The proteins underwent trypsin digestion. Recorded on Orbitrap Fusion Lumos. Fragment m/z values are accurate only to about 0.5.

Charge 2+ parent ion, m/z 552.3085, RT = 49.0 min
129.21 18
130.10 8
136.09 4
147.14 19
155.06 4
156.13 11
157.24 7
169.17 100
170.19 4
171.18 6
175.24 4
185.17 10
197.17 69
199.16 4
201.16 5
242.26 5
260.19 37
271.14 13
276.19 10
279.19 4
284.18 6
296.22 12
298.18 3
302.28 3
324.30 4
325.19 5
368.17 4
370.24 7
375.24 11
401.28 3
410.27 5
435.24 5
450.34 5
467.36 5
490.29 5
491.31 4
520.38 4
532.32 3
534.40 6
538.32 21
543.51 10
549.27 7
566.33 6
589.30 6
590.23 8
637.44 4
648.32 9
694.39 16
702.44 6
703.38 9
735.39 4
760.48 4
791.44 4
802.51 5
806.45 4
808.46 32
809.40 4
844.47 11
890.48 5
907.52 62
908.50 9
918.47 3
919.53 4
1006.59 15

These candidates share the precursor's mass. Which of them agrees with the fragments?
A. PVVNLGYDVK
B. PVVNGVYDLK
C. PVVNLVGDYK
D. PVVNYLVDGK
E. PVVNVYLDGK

Candidate B, PVVNGVYDLK.

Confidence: 0.99
Peak labels: y1-18 (129.21) | imm Y (136.09) | y1 (147.14) | a2 (169.17) | b2 (197.17) | y2-18 (242.26) | y2 (260.19) | b3 (296.22) | y3 (375.24) | b4 (410.27) | b5-17 (450.34) | b5 (467.36) | y4-18 (520.38) | y4 (538.32) | prec-18^2 (543.51) | b6-17 (549.27) | b6 (566.33) | y5 (637.44) | y6 (694.39) | y7-17 (791.44) | y7 (808.46) | y7 isotope (809.40) | b8 (844.47) | y8-17 (890.48) | y8 (907.52) | y8 isotope (908.50) | y9 (1006.59)